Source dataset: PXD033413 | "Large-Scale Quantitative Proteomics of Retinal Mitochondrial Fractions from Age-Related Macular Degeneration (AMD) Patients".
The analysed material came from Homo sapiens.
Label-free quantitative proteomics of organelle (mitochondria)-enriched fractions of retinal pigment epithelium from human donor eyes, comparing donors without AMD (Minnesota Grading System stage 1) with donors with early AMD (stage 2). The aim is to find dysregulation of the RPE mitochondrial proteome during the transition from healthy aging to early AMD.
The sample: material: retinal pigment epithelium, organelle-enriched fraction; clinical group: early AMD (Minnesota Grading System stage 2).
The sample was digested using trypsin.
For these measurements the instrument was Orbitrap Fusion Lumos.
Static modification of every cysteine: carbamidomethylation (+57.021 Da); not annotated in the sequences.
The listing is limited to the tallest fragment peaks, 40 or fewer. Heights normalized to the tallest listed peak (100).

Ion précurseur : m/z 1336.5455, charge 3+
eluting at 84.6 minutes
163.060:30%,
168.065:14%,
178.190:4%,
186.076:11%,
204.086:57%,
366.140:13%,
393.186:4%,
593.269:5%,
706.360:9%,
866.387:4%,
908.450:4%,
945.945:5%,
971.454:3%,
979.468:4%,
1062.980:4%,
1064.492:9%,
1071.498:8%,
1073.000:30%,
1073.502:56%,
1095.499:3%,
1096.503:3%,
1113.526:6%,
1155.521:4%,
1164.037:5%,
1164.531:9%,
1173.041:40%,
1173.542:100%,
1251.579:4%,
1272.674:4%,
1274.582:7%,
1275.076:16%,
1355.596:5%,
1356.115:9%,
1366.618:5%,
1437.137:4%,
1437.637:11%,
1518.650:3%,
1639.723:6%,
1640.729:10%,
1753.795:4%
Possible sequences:
* AEPGTHLCIDVEDAMN[Glycan:HexNAc2Hex9]ITR with an M+1 precursor, very likely
Calculated mass: 4005.6223 Da; Bonds covered: 7 of 18; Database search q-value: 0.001; Neutral mass: 4006.615 Da (M+1 peak); Residues whose order the peaks leave open: A1-E2, P3-H6, D10-D13, A14-M15, N16-R19
What each peak is: 1173.542 is Y1++ M+1 | 204.086 is HexNAc | 1173.041 is Y1++ | 1275.076 is Y2++ M+1 | 168.065 is HexNAc-2H2O | 366.140 is HexHexNAc | 186.076 is HexNAc-H2O | 1437.637 is b13 | 1640.729 is b15 M+1 | 706.360 is b7 | 1071.498 is Y0++ | 1274.582 is Y2++ | 1639.723 is b15 | 593.269 is b6 | 1355.596 is Y3++ | 866.387 is b8 | 979.468 is b9 | 971.454 is y17++